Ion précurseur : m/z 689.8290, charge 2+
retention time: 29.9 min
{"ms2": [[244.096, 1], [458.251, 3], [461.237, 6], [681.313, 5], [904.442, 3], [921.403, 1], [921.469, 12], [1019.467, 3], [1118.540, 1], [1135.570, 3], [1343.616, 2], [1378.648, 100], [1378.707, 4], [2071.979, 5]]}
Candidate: NEVDGSYRPWR (90%)
Formula: C60H87N19O19 | Calculated monoisotopic mass: 1377.6426 Da | Precursor mass error: +0.6 ppm | Bonds covered: 3 of 10 | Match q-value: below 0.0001 | Source protein: Complement C4B (Chido/Rodgers blood group) (c4b, A0A8D0CMF4) | Protein positions: 1045-1055
Identified fragments: 458.251 = y3, 921.469 = y7, 461.237 = y7 2+, 1135.570 = y9, 244.096 = b2, 921.403 = b8, 904.442 = y7-NH3, 1019.467 = y8-NH3, 1118.540 = y9-NH3, 681.313 = precursor-NH3 2+, 1378.648 = precursor

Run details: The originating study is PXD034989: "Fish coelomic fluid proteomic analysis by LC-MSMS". Proteins were proteolysed with trypsin. The instrument used was timsTOF Pro.